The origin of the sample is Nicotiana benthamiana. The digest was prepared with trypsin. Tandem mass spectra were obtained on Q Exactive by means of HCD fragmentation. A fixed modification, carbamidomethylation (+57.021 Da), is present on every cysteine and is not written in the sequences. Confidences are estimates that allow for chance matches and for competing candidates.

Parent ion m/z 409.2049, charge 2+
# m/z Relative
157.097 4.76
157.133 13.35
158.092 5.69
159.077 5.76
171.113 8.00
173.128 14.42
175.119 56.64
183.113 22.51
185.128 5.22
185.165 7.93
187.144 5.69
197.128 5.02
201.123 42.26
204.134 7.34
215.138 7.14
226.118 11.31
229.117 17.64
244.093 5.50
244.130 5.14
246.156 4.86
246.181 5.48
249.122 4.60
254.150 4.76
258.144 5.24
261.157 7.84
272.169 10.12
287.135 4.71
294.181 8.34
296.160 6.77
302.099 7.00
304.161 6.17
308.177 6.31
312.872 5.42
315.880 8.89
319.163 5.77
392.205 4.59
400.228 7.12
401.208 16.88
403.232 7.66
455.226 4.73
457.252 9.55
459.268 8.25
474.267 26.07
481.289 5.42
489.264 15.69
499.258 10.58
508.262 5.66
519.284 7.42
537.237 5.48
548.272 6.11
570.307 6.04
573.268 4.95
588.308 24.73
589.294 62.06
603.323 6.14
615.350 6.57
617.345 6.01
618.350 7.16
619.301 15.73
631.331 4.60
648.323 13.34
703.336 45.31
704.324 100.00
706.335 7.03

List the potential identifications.
IDDAVER
Confidence: 0.99

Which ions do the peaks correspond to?
175.119 y1, 304.161 y2, 403.232 y3, 474.267 y4, 589.294 y5, 704.324 y6, 229.117 b2, 158.092 y1-NH3, 287.135 y2-NH3, 201.123 a2, 171.113 internal AV, 302.099 internal DDA